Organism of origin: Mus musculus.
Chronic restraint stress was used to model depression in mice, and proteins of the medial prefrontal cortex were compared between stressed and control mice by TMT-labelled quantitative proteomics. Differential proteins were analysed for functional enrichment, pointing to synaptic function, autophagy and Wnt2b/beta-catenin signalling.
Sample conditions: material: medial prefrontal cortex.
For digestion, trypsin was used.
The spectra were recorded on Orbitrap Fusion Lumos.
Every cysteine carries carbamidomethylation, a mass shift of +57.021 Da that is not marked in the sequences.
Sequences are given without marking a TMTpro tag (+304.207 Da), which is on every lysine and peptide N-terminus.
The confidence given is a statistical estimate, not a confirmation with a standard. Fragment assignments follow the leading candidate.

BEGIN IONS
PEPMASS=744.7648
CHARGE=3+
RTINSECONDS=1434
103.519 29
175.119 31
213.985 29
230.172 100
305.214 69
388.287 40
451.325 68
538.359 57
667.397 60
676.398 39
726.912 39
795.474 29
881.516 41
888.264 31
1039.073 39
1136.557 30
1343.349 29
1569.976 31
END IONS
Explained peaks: 451.325: y1 | 538.359: y2 | 667.397: y3 | 676.398: b6^2 | 726.912: b7^2 | 881.516: y5
Call: NKENQETLESK
Estimated probability: 99%
Lower-ranked matches: nothing close
Monoisotopic mass: 2231.2579 Da; Error: +6.6 ppm; Share of listed intensity explained: 38%; Backbone bonds with an ion: 5 of 10; Protein: STE20-like serine/threonine-protein kinase (Slk, O54988)